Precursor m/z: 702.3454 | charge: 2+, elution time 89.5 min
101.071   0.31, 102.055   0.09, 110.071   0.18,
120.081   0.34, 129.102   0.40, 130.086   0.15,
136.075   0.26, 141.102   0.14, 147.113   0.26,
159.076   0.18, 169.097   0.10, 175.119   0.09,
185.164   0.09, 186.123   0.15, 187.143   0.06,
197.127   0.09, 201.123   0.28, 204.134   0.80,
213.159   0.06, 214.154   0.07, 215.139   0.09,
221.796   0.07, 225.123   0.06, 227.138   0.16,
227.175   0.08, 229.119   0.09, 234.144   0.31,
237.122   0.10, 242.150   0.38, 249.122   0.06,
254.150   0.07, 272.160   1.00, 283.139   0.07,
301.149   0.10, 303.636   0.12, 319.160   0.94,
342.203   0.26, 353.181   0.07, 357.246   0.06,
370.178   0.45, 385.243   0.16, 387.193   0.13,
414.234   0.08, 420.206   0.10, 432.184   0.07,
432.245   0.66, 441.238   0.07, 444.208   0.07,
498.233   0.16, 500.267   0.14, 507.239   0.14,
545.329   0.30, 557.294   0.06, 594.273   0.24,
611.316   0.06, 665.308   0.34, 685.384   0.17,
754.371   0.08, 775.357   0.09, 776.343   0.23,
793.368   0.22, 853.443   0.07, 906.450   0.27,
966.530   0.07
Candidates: {"C(pyrocam)LLQIQASSGESK": "70%", "none of these": "30%"}
Interpreted peaks: 101.071 [Q immonium], 102.055 [E immonium], 129.102 [y1-H2O], 130.086 [y1-NH3], 147.113 [y1], 234.144 [y2], 370.178 [b3], 420.206 [y4], 498.233 [b4], 507.239 [y5], 594.273 [y6], 611.316 [b5], 665.308 [y7], 775.357 [y8-H2O], 776.343 [y8-NH3], 793.368 [y8], 906.450 [y9]

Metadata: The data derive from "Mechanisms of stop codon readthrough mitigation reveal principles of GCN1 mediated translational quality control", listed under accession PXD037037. The study covers Caenorhabditis elegans and Homo sapiens. Peptides were produced with trypsin as the protease. Recorded with HCD fragmentation (instrument: Q Exactive HF).